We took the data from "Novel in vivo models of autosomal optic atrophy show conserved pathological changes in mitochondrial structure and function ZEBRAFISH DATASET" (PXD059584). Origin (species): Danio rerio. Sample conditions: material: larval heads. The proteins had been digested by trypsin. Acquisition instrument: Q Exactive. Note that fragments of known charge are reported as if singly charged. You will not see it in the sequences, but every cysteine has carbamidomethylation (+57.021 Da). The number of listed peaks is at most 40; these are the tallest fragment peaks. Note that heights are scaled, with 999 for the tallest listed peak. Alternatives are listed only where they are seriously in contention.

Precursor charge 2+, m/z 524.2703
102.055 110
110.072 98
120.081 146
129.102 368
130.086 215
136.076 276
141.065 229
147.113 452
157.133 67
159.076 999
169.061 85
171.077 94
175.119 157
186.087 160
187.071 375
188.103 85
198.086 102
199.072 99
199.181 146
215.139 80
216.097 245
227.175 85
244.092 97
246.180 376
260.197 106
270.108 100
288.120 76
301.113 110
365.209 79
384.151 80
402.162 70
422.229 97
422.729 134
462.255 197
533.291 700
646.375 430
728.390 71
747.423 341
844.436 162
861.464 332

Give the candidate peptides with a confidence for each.
DANTLASEVK (secure)

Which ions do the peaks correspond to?
a2 159.08, y5 533.29, y1 147.11, y6 646.38, y2 246.18, b2 187.07, y1-18 129.10, y7 747.42, y8 861.46, internal NT 216.10, y1-17 130.09, y4 462.26, y8-17 844.44, internal AN 186.09, immonium E 102.06, b3 301.11, internal NT-18 198.09, internal ASE-18 270.11, y8-18(2+) 422.23, internal NT-28 188.10, b2-18 169.06, internal TL 215.14, b4-18 384.15, y7-18(2+) 365.21, internal ASE 288.12, b4 402.16

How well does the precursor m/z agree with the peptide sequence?
Theory gives m/z 524.2695; the error is then +1.6 ppm.